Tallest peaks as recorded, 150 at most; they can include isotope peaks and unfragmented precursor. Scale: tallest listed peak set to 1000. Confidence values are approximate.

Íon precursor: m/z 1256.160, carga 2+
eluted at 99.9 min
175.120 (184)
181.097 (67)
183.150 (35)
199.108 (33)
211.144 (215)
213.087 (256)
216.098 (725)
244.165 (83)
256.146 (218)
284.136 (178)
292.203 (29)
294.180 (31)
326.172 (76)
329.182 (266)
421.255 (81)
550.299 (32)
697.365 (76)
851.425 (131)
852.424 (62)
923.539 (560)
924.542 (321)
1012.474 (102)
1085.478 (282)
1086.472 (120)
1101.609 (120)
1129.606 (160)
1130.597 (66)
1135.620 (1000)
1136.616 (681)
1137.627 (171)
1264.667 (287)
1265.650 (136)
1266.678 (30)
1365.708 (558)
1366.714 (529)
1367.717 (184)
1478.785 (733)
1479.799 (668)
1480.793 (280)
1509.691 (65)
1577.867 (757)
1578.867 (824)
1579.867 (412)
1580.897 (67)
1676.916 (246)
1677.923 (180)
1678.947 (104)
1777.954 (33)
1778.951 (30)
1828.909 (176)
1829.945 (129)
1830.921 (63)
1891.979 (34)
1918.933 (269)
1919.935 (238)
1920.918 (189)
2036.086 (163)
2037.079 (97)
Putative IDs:
1. TNIFGSNTVVLTEPDIIFEVFR [99%]
Chemical formula: C116H179N27O35
Calculated monoisotopic mass: 2510.3057 Da
Measured neutral mass: 2510.305 Da
Order taken from the database: T1-N2, G5-S6, P14-D15, V20-F21
Peak labels:
y1: 175.12
y3: 421.26
y4: 550.30
y5: 697.37
y7: 923.54
y9: 1135.62
y10: 1264.67
y11: 1365.71
y12: 1478.79
y13: 1577.87
y14: 1676.92
y15: 1777.95
y16: 1891.98
y18: 2036.09
b2: 216.10
b3: 329.18
b11-NH3: 1129.61
int(PD): 213.09
int(PDI): 326.17
y7 isotope: 924.54
y9 isotope: 1136.62
y9 2nd isotope: 1137.63
y11 isotope: 1366.71
y11 2nd isotope: 1367.72
y12 isotope: 1479.80
y12 2nd isotope: 1480.79
y13 isotope: 1578.87
y13 2nd isotope: 1579.87
y14 isotope: 1677.92
y15 isotope: 1778.95
y18 isotope: 2037.08

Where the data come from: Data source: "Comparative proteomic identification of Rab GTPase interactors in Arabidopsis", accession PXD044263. organism=Arabidopsis thaliana. Sample details: strain: Col-0; material: roots; treatment: naphthyl acetic acid; dose: 5 µM; time: 3 days after treatment (17 days growth); medium: 0.3x Murashige and Skoog, 1% sucrose, liquid; extract: anti-GFP co-immunoprecipitation of crosslinked microsomes. Peptides were produced with trypsin as the protease. The peptides were measured on Q Exactive.